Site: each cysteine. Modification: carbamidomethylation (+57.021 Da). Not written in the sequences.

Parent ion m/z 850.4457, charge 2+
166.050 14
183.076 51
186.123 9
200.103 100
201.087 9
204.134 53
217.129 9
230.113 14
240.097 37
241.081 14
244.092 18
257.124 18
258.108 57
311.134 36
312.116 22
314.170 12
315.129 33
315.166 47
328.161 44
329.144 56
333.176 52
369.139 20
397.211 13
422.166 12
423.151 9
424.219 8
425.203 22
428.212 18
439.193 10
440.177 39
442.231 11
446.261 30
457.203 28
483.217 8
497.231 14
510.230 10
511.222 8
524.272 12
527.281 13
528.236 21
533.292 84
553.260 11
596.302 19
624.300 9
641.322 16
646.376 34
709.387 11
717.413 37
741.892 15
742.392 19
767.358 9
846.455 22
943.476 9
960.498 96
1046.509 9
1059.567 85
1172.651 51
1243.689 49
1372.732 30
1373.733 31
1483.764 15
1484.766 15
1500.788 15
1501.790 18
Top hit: AQQEALVNEALSIEGK, 99%
Modified residues: none
Formula: C72H122N20O27
Calculated mass: 1698.8788 Da
Precursor error: -1.2 ppm
Explained intensity: 85%
Backbone bonds with an ion: 13 of 15
Protein's organism: Ruegeria pomeroyi
Residues the ladder does not order: A1-Q2, G15-K16
Ions assigned: b2-NH3+ (183.076); y2-H2O+ (186.123); b2+ (200.103); internal EA (201.087); y2+ (204.134); internal QE-CO (230.113); internal QE-H2O (240.097); internal NE (244.092); internal QQ (257.124); internal QE (258.108); b3-NH3+ (311.134); internal EAL (314.170); internal NEA (315.129); y3-H2O+ (315.166); b3+ (328.161); internal QEA (329.144); y3+ (333.176); internal NEAL (428.212); b4-H2O+ (439.193); b4-NH3+ (440.177); internal QEAL (442.231); y4+ (446.261); b4+ (457.203); b5-H2O+ (510.230); b5+ (528.236); y5+ (533.292); b6-NH3+ (624.300); b6+ (641.322); y6+ (646.376); y7+ (717.413); y14-H2O++ (741.892); y14-H2O++ isotope (742.392); y8+ (846.455); y9-NH3+ (943.476); y9+ (960.498); y10+ (1059.567); y11+ (1172.651); y12+ (1243.689); y13+ (1372.732); y13+ isotope (1373.733); y14-NH3+ (1483.764); y14-NH3+ isotope (1484.766); y14+ (1500.788); y14+ isotope (1501.790)

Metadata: The study covers Alteromonas macleodii and Ruegeria pomeroyi DSS-3. Sample details: strain: DSS-3; material: cells; medium: glucose + acetate. Enzyme used for proteolysis: trypsin. Analysis was carried out on Orbitrap Fusion.